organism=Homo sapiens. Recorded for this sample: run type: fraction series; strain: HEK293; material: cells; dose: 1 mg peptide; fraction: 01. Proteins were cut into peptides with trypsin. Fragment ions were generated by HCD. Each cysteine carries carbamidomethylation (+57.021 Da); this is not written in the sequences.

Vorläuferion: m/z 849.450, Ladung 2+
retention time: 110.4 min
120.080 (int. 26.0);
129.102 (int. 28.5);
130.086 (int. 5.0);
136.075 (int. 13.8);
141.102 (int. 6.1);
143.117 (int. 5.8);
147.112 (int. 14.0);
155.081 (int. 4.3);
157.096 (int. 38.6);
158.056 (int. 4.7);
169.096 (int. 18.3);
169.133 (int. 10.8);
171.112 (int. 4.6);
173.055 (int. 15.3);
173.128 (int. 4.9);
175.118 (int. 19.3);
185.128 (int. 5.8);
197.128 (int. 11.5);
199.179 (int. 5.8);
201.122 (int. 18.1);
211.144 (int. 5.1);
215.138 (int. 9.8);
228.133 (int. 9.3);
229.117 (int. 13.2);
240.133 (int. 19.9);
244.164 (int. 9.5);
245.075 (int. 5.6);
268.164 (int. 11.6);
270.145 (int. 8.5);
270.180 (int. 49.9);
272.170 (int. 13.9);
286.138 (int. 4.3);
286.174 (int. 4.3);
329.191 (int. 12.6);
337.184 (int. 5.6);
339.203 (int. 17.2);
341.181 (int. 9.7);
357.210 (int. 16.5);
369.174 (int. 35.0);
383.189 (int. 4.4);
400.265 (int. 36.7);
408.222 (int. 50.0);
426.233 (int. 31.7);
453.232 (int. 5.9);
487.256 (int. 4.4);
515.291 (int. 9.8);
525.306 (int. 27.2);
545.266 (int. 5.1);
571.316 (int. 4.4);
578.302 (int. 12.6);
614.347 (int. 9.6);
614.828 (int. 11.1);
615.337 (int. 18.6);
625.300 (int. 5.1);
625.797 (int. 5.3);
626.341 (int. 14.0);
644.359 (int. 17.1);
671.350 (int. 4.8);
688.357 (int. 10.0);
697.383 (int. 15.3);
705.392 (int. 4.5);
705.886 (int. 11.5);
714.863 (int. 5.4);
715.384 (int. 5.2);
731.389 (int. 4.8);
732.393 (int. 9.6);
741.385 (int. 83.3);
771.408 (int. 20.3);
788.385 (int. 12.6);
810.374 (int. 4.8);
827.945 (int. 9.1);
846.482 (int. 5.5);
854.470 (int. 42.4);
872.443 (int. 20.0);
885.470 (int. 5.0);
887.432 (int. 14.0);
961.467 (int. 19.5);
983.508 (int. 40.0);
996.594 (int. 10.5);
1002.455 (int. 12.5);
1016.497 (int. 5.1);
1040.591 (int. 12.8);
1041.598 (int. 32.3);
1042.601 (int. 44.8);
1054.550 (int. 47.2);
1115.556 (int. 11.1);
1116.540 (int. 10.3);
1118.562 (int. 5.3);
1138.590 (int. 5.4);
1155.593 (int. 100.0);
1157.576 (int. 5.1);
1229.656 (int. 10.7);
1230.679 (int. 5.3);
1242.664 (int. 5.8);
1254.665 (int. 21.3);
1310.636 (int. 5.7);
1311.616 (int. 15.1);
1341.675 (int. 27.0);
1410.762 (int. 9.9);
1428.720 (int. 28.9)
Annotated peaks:
175.118 y1
272.170 y2
400.265 y3
515.291 y4
741.385 y6
854.470 y7
983.508 y8
1054.550 y9
1155.593 y10
578.302 y10^2
1254.665 y11
671.350 y12^2
1428.720 y13
714.863 y13^2
771.408 y14^2
157.096 b1
270.180 b2
357.210 b3
644.359 b6
339.203 b3-H2O
426.233 b4-H2O
697.383 b7-H2O
129.102 a1
173.128 internal LS-CO
201.122 internal LS
211.144 internal LP
245.075 internal ED
341.181 internal DKP
Hits:
1) [Carbamyl]-LLSSVTAELPEDKPR (0.99)
Mods: carbamylation on the N-terminus
Calculated mass: 1696.8996 Da
Share of listed intensity explained: 47%
Cleavages seen: 13 of 14
Taxon: Homo sapiens
Residues whose order the peaks leave open: P10-E11